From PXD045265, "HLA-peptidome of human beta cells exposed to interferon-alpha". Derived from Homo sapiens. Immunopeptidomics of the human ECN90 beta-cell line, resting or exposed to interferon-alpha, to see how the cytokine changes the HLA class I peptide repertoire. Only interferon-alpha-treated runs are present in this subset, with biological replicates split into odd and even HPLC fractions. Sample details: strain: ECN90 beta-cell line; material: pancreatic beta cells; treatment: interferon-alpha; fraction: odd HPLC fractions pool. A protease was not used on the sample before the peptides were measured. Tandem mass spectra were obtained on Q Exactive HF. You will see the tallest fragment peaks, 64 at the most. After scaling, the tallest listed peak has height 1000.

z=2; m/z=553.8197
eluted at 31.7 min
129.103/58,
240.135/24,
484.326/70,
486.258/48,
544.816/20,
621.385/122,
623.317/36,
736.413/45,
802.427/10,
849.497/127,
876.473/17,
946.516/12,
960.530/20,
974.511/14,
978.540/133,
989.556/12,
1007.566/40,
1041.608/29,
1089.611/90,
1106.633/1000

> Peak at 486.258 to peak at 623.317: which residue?
Observed difference: 137.059. Matching residue: histidine (H). Residue mass: 137.059.

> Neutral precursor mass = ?
First m/z − 1.00728, then × 2: 1105.625 Da.

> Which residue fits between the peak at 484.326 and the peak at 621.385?
gap=137.059; residue=histidine (H); residue mass=137.059

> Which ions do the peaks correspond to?
240.135 -> b2-H2O, 484.326 -> y4, 486.258 -> b4, 544.816 -> precursor-H2O 2+, 621.385 -> y5, 623.317 -> b5, 736.413 -> y6, 849.497 -> y7, 876.473 -> b7, 960.530 -> y8-H2O, 978.540 -> y8, 989.556 -> b8, 1106.633 -> precursor

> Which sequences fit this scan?
KELDHPRIV (0.99)

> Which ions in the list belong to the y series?
y4, y5, y6, y7 and y8.

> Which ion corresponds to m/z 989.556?
The signal at m/z 989.556 corresponds to b8, namely the first 8 residues (KELDHPRI), charge 1+.

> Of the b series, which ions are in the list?
b4, b5, b7 and b8.

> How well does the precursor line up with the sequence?
Referenced to the computed m/z of 553.8195, the error is +0.4 ppm.